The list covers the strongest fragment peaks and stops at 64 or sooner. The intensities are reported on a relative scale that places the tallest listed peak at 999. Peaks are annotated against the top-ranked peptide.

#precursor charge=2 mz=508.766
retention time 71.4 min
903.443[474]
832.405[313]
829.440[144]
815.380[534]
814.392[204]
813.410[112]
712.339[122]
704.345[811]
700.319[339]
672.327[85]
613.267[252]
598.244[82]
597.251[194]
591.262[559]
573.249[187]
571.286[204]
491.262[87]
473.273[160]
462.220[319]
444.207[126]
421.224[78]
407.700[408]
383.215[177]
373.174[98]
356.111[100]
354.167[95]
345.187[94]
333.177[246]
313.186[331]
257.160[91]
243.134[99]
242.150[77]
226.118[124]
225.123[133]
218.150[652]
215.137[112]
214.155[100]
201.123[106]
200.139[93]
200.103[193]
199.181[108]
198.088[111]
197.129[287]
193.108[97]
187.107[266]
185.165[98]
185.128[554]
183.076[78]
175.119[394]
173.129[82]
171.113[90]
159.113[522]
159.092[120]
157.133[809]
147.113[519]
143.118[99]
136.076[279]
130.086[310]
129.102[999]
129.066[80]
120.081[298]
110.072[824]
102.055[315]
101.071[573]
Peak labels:
- 147.113: y1 +K
- 218.150: y2 +A
- 333.177: y3 +N(+0.98)
- 462.220: y4 +E
- 591.262: y5 +E
- 704.345: y6 +L
- 832.405: y7 +Q
- 903.443: y8 +A
- 185.128: b2 +LA
- 313.186: b3 +Q
- 129.102: y1-H2O
- 130.086: y1-NH3
- 200.139: y2-H2O
- 201.123: y2-NH3
- 444.207: y4-H2O
- 573.249: y5-H2O
- 814.392: y7-H2O
- 815.380: y7-NH3
- 407.700: y7-H2O++
- 157.133: a2
- 200.103: int. AQ
- 214.155: int. QL-CO
- 215.137: int. LE-CO
- 225.123: int. LE-H2O
- 242.150: int. QL
- 243.134: int. LE
- 101.071: immonium Q
- 102.055: immonium E
Candidate: LAQLEEN(+0.98)AK (confidence 0.99)
Elemental formula: C43H73N11O17
Calculated monoisotopic mass: 1015.5186 Da
Matched intensity: 61%
Protein match: Calcium-binding tyrosine phosphorylation-regulated protein (CABYR, O75952)
Protein's organism: Homo sapiens

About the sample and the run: Organism: Homo sapiens. Recorded for this sample: material: ejaculated spermatozoa. Proteins were digested with trypsin. For these spectra the fragmentation method was HCD.